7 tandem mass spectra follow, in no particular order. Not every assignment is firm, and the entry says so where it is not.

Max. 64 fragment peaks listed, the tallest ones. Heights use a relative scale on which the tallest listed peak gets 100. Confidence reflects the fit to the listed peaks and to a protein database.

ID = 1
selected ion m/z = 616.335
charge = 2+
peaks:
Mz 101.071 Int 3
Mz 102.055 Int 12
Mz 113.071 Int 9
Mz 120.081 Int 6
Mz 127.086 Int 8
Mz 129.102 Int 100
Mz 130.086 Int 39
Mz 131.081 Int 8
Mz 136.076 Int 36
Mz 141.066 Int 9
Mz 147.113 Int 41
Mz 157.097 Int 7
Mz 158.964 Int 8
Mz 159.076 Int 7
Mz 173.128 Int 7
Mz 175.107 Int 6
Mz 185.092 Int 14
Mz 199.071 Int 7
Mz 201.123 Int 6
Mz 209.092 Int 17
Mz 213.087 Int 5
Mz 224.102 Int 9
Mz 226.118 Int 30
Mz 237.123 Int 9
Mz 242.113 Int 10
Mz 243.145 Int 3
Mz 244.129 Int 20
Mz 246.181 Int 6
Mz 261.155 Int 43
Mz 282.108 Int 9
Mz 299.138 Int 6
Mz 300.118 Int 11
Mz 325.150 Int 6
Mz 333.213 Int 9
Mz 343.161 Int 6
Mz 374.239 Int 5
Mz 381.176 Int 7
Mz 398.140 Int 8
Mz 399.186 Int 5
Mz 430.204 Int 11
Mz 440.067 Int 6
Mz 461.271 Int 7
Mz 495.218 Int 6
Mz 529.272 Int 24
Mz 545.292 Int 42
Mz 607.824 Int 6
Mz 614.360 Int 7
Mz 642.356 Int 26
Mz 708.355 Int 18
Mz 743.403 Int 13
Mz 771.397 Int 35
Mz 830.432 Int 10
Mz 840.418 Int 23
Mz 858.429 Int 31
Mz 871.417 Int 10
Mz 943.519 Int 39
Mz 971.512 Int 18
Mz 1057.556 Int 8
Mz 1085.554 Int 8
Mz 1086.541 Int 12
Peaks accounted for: y1 = 147.113; y2 = 261.155; y3 = 374.239; y4 = 461.271; b3 = 430.204; b4 = 529.272; b5 = 642.356; b6 = 771.397; b7 = 858.429; b8 = 971.512; b9 = 1085.554; y1-H2O = 129.102; y1-NH3 = 130.086; y2-H2O = 243.145; y2-NH3 = 244.129; y9-H2O = 1057.556; b7-H2O = 840.418; a5 = 614.360; a6 = 743.403; a7 = 830.432; a8 = 943.519; p-NH3++ = 607.824; imm. E = 102.055
Plausible peptides:
  RSE(+57.02)VLESLNK 0.45
  (+57.02)-RSEVLESLNK 0.15
  anything else 0.40
The doubt is over which residue is modified.

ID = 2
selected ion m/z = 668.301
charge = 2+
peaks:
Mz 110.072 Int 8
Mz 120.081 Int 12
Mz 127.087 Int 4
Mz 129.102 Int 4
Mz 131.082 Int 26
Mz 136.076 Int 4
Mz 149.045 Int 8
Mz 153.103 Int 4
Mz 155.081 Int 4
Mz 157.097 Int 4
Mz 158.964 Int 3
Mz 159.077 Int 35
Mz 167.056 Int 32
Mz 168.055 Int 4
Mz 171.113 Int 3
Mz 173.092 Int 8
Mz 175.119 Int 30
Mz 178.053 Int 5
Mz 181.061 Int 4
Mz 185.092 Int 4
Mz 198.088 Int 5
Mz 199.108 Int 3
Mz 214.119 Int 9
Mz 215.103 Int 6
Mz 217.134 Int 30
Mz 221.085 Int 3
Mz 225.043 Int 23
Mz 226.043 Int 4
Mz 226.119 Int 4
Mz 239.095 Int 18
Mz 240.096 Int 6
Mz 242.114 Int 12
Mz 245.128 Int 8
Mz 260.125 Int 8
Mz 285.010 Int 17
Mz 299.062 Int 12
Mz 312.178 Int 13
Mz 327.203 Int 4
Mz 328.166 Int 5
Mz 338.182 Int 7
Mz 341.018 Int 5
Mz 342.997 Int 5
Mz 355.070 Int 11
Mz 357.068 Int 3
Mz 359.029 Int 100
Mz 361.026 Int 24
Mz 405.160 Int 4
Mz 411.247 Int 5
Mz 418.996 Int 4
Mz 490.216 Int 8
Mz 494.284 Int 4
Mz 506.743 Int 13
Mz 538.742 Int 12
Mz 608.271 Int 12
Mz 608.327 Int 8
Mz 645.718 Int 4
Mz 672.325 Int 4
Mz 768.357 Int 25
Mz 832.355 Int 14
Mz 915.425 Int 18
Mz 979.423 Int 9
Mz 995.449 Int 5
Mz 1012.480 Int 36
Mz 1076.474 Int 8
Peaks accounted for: y1 = 175.119; y2 = 312.178; y3 = 411.247; y5 = 672.325; y6 = 832.355; y7 = 979.423; y7++ = 490.216; y8 = 1076.474; y8++ = 538.742; b2 = 159.077; b3 = 260.125; y4-CH4SO = 494.284; y5-CH4SO = 608.327; y6-CH4SO = 768.357; y7-CH4SO = 915.425; y8-CH4SO = 1012.480; y8-CH4SO++ = 506.743; b3-H2O = 242.114; a2 = 131.082; int. PFC(+57.02) = 405.160; imm. H = 110.072; imm. F = 120.081
Plausible peptides:
  SATPFC(+57.02)NM(+15.99)VHR 0.99

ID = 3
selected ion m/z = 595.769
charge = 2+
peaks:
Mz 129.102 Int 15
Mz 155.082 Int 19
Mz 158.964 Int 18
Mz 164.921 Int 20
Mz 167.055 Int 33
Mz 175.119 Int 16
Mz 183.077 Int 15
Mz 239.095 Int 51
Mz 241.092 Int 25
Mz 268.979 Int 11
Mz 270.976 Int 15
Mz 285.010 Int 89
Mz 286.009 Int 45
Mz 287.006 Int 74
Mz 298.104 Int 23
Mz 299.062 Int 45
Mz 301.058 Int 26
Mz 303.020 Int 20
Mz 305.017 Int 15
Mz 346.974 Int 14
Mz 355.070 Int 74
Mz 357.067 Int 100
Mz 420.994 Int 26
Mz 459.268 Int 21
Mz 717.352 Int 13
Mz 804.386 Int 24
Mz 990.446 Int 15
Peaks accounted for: y1 = 175.119; y4 = 459.268; y6 = 717.352; y7 = 804.386; y9 = 990.446; b2-H2O = 183.077; b3-H2O = 298.104
Plausible peptides:
  EADASEEGVQR 0.90

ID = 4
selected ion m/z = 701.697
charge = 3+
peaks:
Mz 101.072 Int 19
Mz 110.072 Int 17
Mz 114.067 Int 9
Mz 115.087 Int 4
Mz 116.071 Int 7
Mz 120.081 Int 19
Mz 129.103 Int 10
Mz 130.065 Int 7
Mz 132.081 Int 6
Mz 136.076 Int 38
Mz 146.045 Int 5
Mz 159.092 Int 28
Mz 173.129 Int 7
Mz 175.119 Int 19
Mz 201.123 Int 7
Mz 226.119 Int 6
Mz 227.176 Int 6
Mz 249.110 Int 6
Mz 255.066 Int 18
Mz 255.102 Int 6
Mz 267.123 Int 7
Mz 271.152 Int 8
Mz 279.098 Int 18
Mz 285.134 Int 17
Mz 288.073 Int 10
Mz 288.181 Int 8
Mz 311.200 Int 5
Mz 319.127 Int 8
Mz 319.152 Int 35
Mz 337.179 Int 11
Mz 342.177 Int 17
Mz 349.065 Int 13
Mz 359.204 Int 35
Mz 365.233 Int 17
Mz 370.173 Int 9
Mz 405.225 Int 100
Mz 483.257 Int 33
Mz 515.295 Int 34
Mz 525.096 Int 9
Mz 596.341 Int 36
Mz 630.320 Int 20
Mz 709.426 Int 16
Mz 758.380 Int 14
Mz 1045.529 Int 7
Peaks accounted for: y1 = 175.119; y3 = 359.204; y5 = 515.295; y6 = 630.320; y7 = 758.380; y10 = 1045.529; b3 = 370.173; b4 = 483.257; b5 = 596.341; b6 = 709.426; a3 = 342.177; imm. Q = 101.072; imm. Y = 136.076
Plausible peptides:
  (+57.02)-SPQLLIYDASSLQDGVPSR 0.75
  anything else 0.25

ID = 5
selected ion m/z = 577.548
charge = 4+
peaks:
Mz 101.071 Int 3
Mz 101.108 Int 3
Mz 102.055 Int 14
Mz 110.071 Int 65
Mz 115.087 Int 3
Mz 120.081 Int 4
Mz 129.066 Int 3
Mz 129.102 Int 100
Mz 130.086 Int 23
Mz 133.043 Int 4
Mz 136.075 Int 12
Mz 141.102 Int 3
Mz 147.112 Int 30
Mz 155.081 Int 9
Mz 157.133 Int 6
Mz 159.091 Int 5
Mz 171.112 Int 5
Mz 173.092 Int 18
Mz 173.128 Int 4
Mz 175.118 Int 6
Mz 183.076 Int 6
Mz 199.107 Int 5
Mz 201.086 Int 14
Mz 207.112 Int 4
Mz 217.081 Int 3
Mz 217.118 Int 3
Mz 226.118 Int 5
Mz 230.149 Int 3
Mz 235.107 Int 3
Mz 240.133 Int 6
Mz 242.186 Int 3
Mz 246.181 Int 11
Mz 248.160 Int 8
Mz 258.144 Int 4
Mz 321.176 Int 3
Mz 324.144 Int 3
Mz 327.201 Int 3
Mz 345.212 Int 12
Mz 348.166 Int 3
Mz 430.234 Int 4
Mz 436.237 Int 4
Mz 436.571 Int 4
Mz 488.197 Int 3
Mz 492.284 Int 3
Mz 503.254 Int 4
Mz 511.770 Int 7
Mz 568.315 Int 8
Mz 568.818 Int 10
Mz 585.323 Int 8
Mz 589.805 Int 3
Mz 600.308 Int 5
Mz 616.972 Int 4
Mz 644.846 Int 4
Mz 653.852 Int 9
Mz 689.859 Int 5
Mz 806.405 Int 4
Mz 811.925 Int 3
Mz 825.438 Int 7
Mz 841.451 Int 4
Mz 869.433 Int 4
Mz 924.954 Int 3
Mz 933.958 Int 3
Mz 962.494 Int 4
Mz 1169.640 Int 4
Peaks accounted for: y1 = 147.112; y2 = 248.160; y3 = 345.212; y8++ = 492.284; y9 = 1169.640; y9++ = 585.323; y10++ = 653.852; y10+++ = 436.237; b2 = 201.086; y1-H2O = 129.102; y1-NH3 = 130.086; y2-H2O = 230.149; y3-H2O = 327.201; y10-H2O++ = 644.846; b2-H2O = 183.076; a1 = 102.055; a2 = 173.092; int. PT-CO = 171.112; int. PT = 199.107; int. PQ = 226.118; int. KE-H2O = 240.133; int. IK = 242.186; int. KE = 258.144; int. HW = 324.144; int. KEDN(+0.98) = 488.197; imm. Q = 101.071; imm. K = 101.108; imm. H = 110.071; imm. W = 159.091; y10+++ isotope = 436.571
Plausible peptides:
  EAIKEDN(+0.98)SIHWERPQKPTK 0.75
  anything else 0.25

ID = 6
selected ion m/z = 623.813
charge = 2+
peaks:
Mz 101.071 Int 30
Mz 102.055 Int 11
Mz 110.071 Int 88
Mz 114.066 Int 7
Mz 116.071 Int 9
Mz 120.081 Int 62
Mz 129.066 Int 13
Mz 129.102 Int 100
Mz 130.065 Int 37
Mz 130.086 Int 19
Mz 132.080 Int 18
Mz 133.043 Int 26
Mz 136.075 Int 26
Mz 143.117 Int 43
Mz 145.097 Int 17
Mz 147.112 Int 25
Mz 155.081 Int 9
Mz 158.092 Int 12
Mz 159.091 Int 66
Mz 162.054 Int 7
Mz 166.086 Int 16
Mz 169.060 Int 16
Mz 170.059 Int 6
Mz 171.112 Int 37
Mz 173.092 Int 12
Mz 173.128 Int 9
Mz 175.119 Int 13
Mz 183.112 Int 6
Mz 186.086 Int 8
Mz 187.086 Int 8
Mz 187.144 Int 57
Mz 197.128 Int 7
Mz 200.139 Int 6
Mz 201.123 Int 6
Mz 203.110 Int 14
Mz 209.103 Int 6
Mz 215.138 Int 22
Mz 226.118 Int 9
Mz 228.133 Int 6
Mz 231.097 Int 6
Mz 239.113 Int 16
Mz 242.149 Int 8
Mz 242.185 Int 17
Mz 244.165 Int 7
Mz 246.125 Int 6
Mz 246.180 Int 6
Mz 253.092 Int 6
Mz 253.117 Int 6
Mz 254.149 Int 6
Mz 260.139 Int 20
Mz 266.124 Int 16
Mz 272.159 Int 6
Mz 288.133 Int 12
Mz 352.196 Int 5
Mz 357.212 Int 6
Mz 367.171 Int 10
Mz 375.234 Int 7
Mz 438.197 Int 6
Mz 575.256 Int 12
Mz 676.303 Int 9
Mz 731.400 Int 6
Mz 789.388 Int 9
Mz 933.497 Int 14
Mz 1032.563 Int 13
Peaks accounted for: y1 = 166.086; y2 = 253.117; y4 = 438.197; y5 = 575.256; y5++ = 288.133; y6 = 676.303; y7 = 789.388; b2 = 171.112; b3 = 272.159; b3-H2O = 254.149; a2 = 143.117; a3 = 244.165; int. LTH = 352.196; int. THQ = 367.171; imm. Q = 101.071; imm. H = 110.071; imm. F = 120.081; imm. W = 159.091
Plausible peptides:
  VATWLTHQGSF 0.95

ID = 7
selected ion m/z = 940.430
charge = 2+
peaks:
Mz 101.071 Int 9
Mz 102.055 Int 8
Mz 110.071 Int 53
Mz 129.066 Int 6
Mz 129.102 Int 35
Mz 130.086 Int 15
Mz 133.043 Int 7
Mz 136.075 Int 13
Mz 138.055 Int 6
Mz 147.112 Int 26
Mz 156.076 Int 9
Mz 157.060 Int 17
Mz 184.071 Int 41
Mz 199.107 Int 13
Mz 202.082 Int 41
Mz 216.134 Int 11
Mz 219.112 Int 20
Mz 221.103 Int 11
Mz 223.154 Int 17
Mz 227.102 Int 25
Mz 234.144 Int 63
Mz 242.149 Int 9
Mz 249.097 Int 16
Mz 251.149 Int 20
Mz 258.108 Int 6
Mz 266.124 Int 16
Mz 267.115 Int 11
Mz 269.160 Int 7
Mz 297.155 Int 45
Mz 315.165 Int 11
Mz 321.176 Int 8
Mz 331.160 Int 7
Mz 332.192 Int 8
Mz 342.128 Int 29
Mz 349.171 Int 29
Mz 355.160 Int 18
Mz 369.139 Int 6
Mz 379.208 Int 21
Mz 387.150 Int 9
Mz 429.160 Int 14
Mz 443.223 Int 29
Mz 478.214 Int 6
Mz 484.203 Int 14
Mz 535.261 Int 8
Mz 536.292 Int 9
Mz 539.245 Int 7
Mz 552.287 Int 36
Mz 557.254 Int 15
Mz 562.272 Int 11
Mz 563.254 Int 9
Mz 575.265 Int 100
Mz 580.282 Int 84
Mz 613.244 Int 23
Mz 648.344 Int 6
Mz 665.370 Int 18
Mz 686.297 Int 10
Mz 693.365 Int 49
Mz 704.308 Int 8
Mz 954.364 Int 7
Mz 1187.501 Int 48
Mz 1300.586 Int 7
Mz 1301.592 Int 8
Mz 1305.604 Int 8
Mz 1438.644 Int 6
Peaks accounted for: y1 = 147.112; y2 = 234.144; y3 = 349.171; y4 = 478.214; y5 = 575.265; y6 = 704.308; y10 = 1187.501; y11 = 1300.586; b2 = 202.082; b3 = 315.165; b4 = 443.223; b5 = 580.282; b6 = 693.365; b11 = 1305.604; y1-H2O = 129.102; y1-NH3 = 130.086; y2-H2O = 216.134; y3-H2O = 331.160; y5-H2O = 557.254; y6-H2O = 686.297; b2-H2O = 184.071; b3-H2O = 297.155; b5-H2O = 562.272; b5-NH3 = 563.254; a5 = 552.287; a6 = 665.370; int. PE-CO = 199.107; int. HL-CO = 223.154; int. PE = 227.102; int. IQ = 242.149; int. HL = 251.149; int. EQ = 258.108; int. QH = 266.124; int. PED = 342.128; int. PEQ = 355.160; int. EQE-H2O = 369.139; int. IQH = 379.208; int. EQE = 387.150; int. PEDS = 429.160; int. PEQE = 484.203; int. PEQEE = 613.244; imm. Q = 101.071; imm. E = 102.055; imm. H = 110.071; y11 isotope = 1301.592
Plausible peptides:
  (+57.02)-GSIQHLPEQEEPEDSK 0.40
  anything else 0.60

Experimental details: The sample material stems from Rattus norvegicus. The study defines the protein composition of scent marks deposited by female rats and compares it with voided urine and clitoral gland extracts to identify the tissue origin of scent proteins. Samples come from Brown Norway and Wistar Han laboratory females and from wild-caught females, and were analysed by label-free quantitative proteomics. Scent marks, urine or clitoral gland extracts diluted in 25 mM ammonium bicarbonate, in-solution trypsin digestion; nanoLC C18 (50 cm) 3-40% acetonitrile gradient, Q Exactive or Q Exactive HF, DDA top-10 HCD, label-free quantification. Cleaved with trypsin.